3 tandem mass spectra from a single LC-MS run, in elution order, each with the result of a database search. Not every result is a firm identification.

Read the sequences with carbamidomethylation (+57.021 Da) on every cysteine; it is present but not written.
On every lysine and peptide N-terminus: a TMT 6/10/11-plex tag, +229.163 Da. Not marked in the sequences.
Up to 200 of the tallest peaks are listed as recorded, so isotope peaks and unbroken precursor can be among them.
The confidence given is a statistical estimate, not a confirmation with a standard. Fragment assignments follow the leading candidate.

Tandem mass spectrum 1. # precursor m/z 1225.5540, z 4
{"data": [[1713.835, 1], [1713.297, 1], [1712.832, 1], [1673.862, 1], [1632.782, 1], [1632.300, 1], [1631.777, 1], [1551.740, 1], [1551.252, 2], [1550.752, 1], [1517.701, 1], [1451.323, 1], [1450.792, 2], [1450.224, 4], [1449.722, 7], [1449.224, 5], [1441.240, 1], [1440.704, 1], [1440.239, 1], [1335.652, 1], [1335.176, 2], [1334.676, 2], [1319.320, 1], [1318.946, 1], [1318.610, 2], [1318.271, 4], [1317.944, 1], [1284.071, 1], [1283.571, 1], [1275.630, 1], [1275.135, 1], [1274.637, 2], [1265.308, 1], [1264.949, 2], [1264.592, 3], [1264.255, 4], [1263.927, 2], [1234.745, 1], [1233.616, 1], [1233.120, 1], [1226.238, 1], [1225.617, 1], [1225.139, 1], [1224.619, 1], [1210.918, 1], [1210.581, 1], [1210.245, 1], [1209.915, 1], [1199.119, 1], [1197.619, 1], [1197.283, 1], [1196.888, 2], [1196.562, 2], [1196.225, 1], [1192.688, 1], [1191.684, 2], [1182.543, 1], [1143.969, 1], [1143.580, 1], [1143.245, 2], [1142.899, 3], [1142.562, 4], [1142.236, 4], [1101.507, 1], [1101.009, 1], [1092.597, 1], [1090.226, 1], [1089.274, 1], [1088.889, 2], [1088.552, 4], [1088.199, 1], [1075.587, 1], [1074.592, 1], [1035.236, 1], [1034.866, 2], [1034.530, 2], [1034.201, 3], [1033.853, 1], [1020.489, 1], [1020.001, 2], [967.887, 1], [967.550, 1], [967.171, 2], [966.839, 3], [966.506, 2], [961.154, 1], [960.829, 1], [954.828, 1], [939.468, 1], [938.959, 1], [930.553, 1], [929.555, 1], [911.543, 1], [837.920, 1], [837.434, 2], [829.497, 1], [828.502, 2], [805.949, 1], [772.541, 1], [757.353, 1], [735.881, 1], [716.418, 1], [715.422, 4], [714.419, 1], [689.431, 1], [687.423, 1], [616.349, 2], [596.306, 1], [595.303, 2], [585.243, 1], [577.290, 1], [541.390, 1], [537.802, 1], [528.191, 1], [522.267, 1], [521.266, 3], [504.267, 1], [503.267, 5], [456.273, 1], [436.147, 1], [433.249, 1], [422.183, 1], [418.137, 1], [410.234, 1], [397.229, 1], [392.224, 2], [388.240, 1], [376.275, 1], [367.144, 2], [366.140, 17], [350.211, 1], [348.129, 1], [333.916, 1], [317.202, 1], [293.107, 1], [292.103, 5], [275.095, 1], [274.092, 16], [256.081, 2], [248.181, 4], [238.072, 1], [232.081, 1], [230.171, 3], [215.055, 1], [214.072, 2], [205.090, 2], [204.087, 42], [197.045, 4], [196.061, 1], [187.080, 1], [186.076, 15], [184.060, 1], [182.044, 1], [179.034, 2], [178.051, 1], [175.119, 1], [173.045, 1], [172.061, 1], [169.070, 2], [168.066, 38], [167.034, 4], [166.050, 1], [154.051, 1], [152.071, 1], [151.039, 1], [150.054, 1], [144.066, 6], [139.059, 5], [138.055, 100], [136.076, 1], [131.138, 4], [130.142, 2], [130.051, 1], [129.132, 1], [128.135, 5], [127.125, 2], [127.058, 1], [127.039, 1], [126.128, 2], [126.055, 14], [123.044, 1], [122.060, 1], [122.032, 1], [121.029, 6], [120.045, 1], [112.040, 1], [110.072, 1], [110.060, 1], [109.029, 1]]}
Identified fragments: no assignments
Rank 1: not identified

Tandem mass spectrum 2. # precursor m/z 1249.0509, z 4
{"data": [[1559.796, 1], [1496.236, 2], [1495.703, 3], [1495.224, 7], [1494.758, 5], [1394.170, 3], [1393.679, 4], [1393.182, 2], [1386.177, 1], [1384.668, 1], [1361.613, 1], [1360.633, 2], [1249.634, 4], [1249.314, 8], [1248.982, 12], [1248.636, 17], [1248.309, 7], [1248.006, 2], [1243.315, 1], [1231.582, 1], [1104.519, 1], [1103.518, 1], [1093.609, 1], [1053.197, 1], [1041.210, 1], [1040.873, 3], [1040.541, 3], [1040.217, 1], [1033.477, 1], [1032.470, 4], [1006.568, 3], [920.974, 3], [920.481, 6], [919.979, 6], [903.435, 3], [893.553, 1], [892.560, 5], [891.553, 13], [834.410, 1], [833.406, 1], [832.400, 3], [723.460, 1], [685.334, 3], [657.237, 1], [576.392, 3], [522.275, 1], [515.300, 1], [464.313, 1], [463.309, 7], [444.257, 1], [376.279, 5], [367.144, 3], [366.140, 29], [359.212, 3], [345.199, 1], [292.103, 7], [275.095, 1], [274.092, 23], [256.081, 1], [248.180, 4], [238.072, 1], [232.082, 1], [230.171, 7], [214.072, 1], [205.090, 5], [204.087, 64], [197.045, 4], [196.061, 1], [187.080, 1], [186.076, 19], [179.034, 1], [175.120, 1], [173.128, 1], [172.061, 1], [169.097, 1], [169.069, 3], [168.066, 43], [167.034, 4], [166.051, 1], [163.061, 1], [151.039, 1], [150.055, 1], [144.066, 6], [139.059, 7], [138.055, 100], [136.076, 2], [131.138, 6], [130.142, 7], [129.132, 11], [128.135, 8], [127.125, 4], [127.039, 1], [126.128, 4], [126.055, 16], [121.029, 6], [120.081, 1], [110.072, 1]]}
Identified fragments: 376.28 y1+ +K, 463.31 y2+ +S, 576.39 y3+ +I, 723.46 y4+ +F, 891.55 y6+ +PA, 1006.57 y7+ +D, 1093.61 y8+ +S, 359.21 b1+ +E, 522.28 b2+ +Y, 685.33 b3+ +Y, 832.40 b4+ +F, 903.44 b5+ +A, 1032.47 b6+ +E, 1103.52 b7+ +A, 1231.58 b8+ +Q, 1360.63 b9+ +E, 138.06 ox HexNAc fragment, 144.07 ox HexNAc fragment, 168.07 ox HexNAc-2H2O, 186.08 ox HexNAc-H2O, 204.09 ox HexNAc, 274.09 ox NeuAc-H2O, 292.10 ox NeuAc, 366.14 ox HexHexNAc, 657.24 ox HexHexNAcNeuAc, 1393.18 Y0++, 1494.76 Y1++, 169.10 int. PA, 120.08 immonium F, 136.08 immonium Y, 230.17 tag ion, 126.13 reporter, 127.13 reporter, 128.14 reporter, 129.13 reporter, 130.14 reporter, 131.14 reporter, 139.06 ox HexNAc fragment 13C, 169.07 ox HexNAc-2H2O 13C, 187.08 ox HexNAc-H2O 13C, 205.09 ox HexNAc 13C, 275.10 ox NeuAc-H2O 13C, 367.14 ox HexHexNAc 13C, 464.31 y2+ 13C, 833.41 b4+ 13C, 834.41 b4+ 13C2, 892.56 y6+ 13C, 1033.48 b6+ 13C, 1104.52 b7+ 13C, 1393.68 Y0++ 13C, 1394.17 Y0++ 13C2
Rank 1: EYYFAEAQEANFSDPAFISK with an N-glycan of about 2206 Da, composition not settled, taking the precursor as the M+2 isotope peak, 90%

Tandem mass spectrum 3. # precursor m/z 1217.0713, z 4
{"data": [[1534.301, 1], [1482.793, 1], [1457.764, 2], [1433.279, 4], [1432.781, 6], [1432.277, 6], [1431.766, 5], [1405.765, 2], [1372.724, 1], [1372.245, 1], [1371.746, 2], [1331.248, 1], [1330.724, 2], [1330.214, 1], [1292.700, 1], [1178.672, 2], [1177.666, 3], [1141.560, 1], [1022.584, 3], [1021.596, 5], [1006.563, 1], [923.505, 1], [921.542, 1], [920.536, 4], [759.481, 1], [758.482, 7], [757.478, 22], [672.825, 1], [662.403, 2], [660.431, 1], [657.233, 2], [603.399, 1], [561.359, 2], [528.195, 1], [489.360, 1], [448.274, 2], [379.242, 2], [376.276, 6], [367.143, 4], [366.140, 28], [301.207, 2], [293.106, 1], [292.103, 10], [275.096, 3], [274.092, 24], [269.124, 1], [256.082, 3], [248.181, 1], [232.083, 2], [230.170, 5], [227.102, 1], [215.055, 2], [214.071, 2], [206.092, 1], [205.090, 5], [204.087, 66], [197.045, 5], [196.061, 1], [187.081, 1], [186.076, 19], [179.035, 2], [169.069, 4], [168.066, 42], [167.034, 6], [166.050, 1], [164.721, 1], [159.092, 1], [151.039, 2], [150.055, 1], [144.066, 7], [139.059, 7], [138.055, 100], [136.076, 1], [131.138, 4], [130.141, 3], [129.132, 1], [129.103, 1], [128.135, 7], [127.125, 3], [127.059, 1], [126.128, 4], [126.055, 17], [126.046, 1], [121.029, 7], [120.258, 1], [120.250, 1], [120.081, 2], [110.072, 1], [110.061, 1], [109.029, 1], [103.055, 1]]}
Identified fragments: no assignments
Rank 1: unidentified

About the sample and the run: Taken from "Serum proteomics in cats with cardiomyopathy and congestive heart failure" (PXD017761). The specimen is from Felis catus. The study looks for serum protein biomarkers of feline primary cardiomyopathy with congestive heart failure. Serum from cats with cardiomyopathy and congestive heart failure, cats with asymptomatic cardiomyopathy and healthy cats was compared by TMT-based quantitative proteomics. Each run is a TMT sixplex pool of five samples plus a pooled internal standard. Recorded for this sample: material: serum. Proteolysis: trypsin. Mass spectrometer: Q Exactive.